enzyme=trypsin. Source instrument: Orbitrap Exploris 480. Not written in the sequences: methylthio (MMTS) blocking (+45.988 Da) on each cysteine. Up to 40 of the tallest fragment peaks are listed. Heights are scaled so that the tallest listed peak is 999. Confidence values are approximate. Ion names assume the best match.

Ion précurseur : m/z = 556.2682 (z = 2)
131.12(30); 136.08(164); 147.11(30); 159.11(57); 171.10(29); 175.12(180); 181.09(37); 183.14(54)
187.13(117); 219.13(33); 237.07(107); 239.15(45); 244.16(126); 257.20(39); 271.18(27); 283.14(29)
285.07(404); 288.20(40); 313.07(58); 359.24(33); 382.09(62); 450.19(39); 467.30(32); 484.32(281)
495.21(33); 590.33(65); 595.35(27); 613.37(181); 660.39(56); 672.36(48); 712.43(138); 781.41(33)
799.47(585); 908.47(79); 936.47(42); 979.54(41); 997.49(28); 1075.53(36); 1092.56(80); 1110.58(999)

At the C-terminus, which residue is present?
Arginine [R].

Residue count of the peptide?
The peptide is 9 residues long.

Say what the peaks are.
[(175.12, "y1"), (288.20, "y2"), (484.32, "y4"), (613.37, "y5"), (712.43, "y6"), (799.47, "y7"), (313.07, "b2"), (271.18, "y2-NH3"), (467.30, "y4-NH3"), (595.35, "y5-H2O"), (382.09, "b3-H2O"), (285.07, "a2"), (136.08, "Y immonium")]

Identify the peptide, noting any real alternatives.
CYSVEPVLR (prob. 0.99)

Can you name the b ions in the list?
b2.

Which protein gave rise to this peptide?
Vitellogenin (EOD39_12989, A0A662YPP2, Acipenser ruthenus), residues 1568 to 1576.

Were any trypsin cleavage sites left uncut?
Missed sites: 0.